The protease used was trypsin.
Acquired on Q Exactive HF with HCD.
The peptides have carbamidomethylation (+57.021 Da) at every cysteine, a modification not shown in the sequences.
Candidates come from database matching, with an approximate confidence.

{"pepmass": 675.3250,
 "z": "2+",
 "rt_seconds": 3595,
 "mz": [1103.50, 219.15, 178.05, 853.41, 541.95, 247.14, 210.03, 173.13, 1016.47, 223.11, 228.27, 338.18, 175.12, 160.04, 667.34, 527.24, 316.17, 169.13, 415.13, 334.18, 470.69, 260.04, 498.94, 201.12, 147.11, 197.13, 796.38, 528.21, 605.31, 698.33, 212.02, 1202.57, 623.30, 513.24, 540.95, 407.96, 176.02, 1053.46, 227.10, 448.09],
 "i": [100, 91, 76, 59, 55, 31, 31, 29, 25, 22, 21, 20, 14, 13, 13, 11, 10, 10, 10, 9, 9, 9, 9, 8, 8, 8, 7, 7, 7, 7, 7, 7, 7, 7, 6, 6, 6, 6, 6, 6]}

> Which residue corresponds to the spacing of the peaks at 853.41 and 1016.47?
The spacing comes out at 163.06. That corresponds to tyrosine (Y), residue mass 163.06.

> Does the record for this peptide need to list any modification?
No reportable modification.

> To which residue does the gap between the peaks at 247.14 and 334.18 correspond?
Observed 87.04, residue mass 87.03, matched to serine (S).

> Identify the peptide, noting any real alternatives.
FVSYGETVEYR (0.99)

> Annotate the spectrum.
y1+ = 175.12 | y2+ = 338.18 | y5+ = 667.34 | y6+ = 796.38 | y7+ = 853.41 | y8+ = 1016.47 | y9+ = 1103.50 | y10+ = 1202.57 | b2+ = 247.14 | b3+ = 334.18 | b3-H2O+ = 316.17 | a2+ = 219.15 | internal TV-CO = 173.13 | internal TV = 201.12